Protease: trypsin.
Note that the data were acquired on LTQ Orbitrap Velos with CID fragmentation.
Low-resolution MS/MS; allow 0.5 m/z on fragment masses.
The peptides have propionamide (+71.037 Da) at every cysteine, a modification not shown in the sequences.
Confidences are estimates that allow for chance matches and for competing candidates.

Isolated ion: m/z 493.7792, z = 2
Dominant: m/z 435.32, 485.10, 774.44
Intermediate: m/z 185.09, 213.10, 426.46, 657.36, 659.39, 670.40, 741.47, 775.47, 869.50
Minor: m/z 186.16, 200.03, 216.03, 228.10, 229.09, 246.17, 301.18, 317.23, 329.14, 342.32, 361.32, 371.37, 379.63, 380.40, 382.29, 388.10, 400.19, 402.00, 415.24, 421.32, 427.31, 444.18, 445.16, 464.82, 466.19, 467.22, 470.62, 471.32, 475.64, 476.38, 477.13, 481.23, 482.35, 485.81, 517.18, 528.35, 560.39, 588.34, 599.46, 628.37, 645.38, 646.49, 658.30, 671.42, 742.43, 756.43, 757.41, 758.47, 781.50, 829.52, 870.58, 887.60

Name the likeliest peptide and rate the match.
VIEKEAAQV, 99%

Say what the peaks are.
185.09,a2
213.10,b2
228.10,y2-H2O
246.17,y2
317.23,y3
342.32,b3
435.32,b8²⁺ or y8-H2O²⁺
485.10,p-H2O²⁺
599.46,b5
645.38,y6
646.49,y6 isotope
670.40,b6
671.42,b6 isotope
741.47,b7
742.43,b7 isotope
756.43,y7-H2O
757.41,y7-NH3
758.47,y7-NH3 isotope
774.44,y7
775.47,y7 isotope
869.50,b8

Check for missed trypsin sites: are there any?
Count: 1. Location: after K4.

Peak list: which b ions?
b2, b3, b5, b6, b7 and b8.